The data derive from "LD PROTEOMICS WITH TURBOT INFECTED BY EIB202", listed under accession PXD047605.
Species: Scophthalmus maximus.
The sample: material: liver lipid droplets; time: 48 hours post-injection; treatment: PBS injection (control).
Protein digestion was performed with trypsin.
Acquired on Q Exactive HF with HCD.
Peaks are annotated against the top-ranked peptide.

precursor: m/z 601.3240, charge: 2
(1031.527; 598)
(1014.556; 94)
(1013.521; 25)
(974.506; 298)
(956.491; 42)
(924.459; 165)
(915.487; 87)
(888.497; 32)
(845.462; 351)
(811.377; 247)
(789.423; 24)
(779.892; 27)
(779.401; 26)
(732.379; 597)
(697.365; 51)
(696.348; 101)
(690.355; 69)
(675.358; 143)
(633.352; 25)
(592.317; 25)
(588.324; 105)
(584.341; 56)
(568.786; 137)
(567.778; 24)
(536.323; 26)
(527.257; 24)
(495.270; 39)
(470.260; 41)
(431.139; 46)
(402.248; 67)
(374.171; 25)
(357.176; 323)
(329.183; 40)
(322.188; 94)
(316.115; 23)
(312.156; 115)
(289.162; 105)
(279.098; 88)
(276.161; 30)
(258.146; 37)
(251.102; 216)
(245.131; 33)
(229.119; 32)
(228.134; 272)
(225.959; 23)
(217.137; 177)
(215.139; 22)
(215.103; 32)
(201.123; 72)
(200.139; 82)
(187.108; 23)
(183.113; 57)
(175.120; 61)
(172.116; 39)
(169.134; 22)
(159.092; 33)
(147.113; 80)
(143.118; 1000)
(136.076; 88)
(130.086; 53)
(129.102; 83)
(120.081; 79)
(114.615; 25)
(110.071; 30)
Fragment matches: a1 (143.12), imm. W (159.09), y1 (175.12), a2 (200.14), b2 (228.13), internal LGS (258.15), y3 (289.16), a3 (329.18), b3 (357.18), y4 (402.25), b4 (470.26), y5 (588.32), precursor-H2O++ (592.32), y6 (675.36), y7 (732.38), y8 (845.46), y9-H2O (956.49), y9 (974.51), y10-H2O (1013.52), y10 (1031.53)
Proposed sequence: (cam)-LGELGSWLGGR
How sure: 80%
Observed mass: 1200.633 Da